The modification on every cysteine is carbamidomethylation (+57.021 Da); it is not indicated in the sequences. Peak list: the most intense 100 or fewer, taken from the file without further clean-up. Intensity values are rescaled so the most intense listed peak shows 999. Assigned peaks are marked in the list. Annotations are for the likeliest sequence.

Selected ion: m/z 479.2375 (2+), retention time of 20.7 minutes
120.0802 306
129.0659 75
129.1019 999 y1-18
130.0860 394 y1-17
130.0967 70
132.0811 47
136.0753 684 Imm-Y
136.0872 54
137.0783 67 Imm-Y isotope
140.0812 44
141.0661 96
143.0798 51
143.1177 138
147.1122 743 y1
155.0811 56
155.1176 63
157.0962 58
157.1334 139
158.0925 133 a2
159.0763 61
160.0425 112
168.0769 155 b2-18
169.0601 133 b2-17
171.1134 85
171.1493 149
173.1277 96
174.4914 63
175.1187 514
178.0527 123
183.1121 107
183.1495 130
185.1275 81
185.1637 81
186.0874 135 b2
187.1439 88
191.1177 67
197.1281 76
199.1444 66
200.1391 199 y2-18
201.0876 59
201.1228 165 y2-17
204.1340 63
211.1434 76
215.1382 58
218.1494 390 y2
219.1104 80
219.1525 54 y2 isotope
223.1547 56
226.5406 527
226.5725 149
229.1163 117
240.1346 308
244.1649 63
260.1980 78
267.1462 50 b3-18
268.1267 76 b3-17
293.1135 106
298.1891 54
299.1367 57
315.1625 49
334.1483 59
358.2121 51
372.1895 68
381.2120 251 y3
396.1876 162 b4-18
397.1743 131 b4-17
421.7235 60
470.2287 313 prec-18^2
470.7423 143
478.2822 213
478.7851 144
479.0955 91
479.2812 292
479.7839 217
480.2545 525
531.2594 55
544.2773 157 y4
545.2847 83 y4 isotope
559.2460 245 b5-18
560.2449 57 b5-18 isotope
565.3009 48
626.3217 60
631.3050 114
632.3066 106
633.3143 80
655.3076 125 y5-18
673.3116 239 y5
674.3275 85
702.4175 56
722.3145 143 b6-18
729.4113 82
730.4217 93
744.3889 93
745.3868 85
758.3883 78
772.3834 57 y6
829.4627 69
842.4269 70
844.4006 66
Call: QGVEYYAK
Probability correct: 99%
Alternative assignments: none in contention
Modifications: none; Monoisotopic mass: 956.4603 Da; Precursor error: +0.1 ppm; Bond coverage: 6 of 7; Measured neutral mass: 956.460 Da

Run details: Sample details: material: tomb wall material. The digestion used trypsin. Spectra from Orbitrap Exploris 480.